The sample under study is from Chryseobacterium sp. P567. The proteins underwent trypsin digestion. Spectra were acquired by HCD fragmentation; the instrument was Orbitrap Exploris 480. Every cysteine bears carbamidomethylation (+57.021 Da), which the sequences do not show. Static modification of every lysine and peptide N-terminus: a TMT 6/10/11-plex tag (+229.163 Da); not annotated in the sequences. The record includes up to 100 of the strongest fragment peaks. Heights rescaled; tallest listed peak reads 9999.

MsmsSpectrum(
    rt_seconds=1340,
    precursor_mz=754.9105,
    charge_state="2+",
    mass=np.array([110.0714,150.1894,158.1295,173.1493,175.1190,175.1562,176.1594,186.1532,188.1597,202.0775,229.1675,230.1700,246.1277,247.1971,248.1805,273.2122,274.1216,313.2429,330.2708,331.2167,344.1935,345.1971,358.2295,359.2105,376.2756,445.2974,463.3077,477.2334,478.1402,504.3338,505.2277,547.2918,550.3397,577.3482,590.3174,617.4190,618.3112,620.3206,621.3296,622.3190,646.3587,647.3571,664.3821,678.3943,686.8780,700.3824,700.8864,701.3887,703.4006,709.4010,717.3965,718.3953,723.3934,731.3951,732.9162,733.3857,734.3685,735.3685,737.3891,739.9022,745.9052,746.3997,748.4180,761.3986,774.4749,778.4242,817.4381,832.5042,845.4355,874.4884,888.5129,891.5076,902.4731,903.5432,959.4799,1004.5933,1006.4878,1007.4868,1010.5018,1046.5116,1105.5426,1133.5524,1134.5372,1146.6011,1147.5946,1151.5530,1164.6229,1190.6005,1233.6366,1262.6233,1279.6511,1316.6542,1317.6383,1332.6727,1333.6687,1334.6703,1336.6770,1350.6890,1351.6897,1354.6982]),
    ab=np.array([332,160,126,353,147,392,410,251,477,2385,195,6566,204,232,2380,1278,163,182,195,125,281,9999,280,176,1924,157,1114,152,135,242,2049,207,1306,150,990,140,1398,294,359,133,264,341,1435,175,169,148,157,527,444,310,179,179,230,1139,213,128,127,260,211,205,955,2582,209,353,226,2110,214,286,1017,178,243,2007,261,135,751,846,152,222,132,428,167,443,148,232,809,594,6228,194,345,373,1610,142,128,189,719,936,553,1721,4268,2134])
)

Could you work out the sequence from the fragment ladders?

For precursor m/z 754.9105 and charge 2+: neutral mass 1507.806 Da.

Starting from water plus a proton (19.018), the y series reads from the C-terminus:
y1 376.2756: +357.2578 = K(+229.16)
y2 463.3077: +87.0321 = S
y3 550.3397: +87.0320 = S
y4 664.3821: +114.0424 = N
y5 778.4242: +114.0421 = N
y6 891.5076: +113.0834 = L/I
y7 1004.5933: +113.0857 = L/I
y8 1164.6229: +160.0296 = C(+57.02)
Going from the last y ion to the whole peptide (MH+): 344.19 = possibly D, after taking off the terminal +229.16

b series, N-terminal residue first, counted from a proton (1.007):
b1 345.1971: +344.1898 = possibly D, after taking off the terminal +229.16
b2 505.2277: +160.0306 = C(+57.02)
b3 618.3112: +113.0835 = L/I
b4 731.3951: +113.0839 = L/I
b5 845.4355: +114.0404 = N
b6 959.4799: +114.0444 = N
b7 1046.5116: +87.0317 = S
b8 1133.5524: +87.0408 = S
Gap between the last b ion and the whole peptide (MH+, less water): 357.25 = K(+229.16)

Combined: <344.1898>CLLNNSSK. These steps give only the mass of each gap. L = Leu or Ile.

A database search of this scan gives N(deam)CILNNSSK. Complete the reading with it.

344.1898 = (tmt)-N(deam) (calculated 344.190)
The whole peptide comes to 1507.807 Da, against 1507.806 measured.

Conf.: 99%
Marked peaks: 230.1700 (cleaved tag) | 246.1277 (int CI-28) | 274.1216 (int CI) | 345.1971 (b1) | 376.2756 (y1) | 445.2974 (y2-18) | 463.3077 (y2) | 477.2334 (a2) | 505.2277 (b2) | 550.3397 (y3) | 590.3174 (a3) | 618.3112 (b3) | 647.3571 (y4-17) | 664.3821 (y4) | 703.4006 (a4) | 731.3951 (b4) | 745.9052 (precursor-18^2) | 746.3997 (precursor-17^2) | 761.3986 (y5-17) | 778.4242 (y5) | 817.4381 (a5) | 845.4355 (b5) | 874.4884 (y6-17) | 891.5076 (y6) | 959.4799 (b6) | 1004.5933 (y7) | 1046.5116 (b7) | 1105.5426 (a8) | 1133.5524 (b8) | 1147.5946 (y8-17) | 1164.6229 (y8)